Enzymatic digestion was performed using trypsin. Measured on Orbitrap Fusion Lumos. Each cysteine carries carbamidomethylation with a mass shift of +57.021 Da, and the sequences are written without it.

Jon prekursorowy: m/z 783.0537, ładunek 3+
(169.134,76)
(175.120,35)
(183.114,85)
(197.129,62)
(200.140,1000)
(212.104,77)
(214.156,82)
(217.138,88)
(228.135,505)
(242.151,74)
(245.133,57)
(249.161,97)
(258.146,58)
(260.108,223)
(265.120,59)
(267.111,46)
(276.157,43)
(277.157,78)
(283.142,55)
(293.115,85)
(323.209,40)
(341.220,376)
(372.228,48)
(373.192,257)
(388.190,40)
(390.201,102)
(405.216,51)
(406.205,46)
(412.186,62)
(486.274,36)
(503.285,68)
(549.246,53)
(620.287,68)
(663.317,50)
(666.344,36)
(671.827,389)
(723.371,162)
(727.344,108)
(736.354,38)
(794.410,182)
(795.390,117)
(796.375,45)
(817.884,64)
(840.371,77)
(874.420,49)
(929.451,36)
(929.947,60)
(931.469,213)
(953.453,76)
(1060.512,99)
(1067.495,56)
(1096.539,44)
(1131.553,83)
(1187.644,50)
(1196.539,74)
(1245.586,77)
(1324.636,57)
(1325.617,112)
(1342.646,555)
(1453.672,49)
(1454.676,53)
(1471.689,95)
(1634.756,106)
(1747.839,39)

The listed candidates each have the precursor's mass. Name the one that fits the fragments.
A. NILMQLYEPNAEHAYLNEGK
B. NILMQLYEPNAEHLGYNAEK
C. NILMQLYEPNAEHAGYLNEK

The answer is NILMQLYEPNAEHAGYLNEK, option C. Matched ions (b and y): 16 for A, 16 for B and 20 for C.

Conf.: 99%
Peaks accounted for: 276.157 = y2 | 390.201 = y3 | 503.285 = y4 | 666.344 = y5 | 723.371 = y6 | 794.410 = y7 | 931.469 = y8 | 1060.512 = y9 | 1131.553 = y10 | 1245.586 = y11 | 1342.646 = y12 | 671.827 = y12^2+ | 1471.689 = y13 | 736.354 = y13^2+ | 1634.756 = y14 | 817.884 = y14^2+ | 1747.839 = y15 | 874.420 = y15^2+ | 228.135 = b2 | 341.220 = b3 | 258.146 = y2-H2O | 1324.636 = y12-H2O | 1325.617 = y12-NH3 | 663.317 = y12-NH3^2+ | 1453.672 = y13-H2O | 1454.676 = y13-NH3 | 727.344 = y13-H2O^2+ | 929.451 = y16-H2O^2+ | 929.947 = y16-NH3^2+ | 323.209 = b3-H2O | 200.140 = a2 | 212.104 = int. PN | 214.156 = int. QL-CO | 217.138 = int. LM-CO | 242.151 = int. QL | 245.133 = int. LM | 249.161 = int. LY-CO | 260.108 = int. MQ | 265.120 = int. YE-CO | 267.111 = int. EH | 277.157 = int. LY | 283.142 = int. PNA | 293.115 = int. YE | 373.192 = int. LMQ | 405.216 = int. QLY | 412.186 = int. EPNA | 486.274 = int. ILMQ | 549.246 = int. PNAEH | 620.287 = int. PNAEHA